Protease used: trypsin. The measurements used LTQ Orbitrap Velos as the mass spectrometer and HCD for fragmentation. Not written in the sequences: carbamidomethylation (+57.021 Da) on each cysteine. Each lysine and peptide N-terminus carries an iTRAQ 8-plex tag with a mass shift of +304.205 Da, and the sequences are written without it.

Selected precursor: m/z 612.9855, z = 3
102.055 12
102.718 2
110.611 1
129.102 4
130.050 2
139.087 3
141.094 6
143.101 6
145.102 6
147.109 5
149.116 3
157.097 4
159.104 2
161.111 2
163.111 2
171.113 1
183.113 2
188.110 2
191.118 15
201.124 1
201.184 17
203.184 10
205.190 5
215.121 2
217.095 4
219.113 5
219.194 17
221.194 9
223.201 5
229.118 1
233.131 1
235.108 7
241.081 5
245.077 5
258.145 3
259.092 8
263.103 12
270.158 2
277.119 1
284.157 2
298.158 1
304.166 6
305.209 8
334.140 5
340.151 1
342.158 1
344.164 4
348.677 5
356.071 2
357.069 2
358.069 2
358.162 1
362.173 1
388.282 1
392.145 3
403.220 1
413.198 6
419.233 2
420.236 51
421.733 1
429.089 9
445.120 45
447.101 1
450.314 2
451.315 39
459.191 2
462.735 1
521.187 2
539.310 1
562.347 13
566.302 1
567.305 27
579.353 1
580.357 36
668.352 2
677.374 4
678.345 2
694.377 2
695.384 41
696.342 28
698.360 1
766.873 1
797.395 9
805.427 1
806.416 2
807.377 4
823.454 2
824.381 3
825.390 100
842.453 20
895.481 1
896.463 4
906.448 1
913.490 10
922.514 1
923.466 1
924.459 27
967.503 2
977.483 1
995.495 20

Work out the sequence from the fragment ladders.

Precursor m/z = 612.9855, charge = 3+, neutral mass = 1835.935 Da.

From a start of water plus a proton (19.018), the y ions read from the C-terminal end:
y1 451.315: +432.297 = K(+304.21)
y2 580.357: +129.042 = E
y3 695.384: +115.027 = D
y4 842.453: +147.069 = F
y5 913.490: +71.037 = A
Gap from the last y ion to MH+: 923.45 = residues left unassigned

b ladder, starting at 1.007 for a proton, read from the N-terminus:
b1 420.236: +419.229 = possibly D, after taking off the terminal +304.21
b2 567.305: +147.069 = F
b3 696.342: +129.037 = E
b4 825.390: +129.048 = E
b5 924.459: +99.069 = V
b6 995.495: +71.036 = A

From these steps alone: [gap 419.229]FEEVAFDEK.

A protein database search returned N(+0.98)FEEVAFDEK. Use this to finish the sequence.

The gap of 419.229 is (+304.21)-N(+0.98), calculated 419.232.
Calculated mass 1835.940 Da; observed 1835.935 Da.

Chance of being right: 0.99
Peak labels:
immonium E	102.055
VA internal	171.113
AF-CO internal	191.118
EV-CO internal	201.124
AF internal	219.113
EV internal	229.118
FD-CO internal	235.108
EE-H2O internal	241.081
DE internal	245.077
EE internal	259.092
FD internal	263.103
FE internal	277.119
cleaved tag	305.209
AFD internal	334.140
EEV-H2O internal	340.151
EEV internal	358.162
FDE internal	392.145
b1	420.236
y4^2+	421.733
y1	451.315
a2	539.310
y2-H2O	562.347
b2	567.305
y2	580.357
a3	668.352
y3-H2O	677.374
b3-H2O	678.345
y3	695.384
b3	696.342
a4	797.395
b4-H2O	807.377
b4	825.390
y4	842.453
y5-H2O	895.481
y5-NH3	896.463
b5-H2O	906.448
y5	913.490
b5	924.459
a6	967.503
b6-H2O	977.483
b6	995.495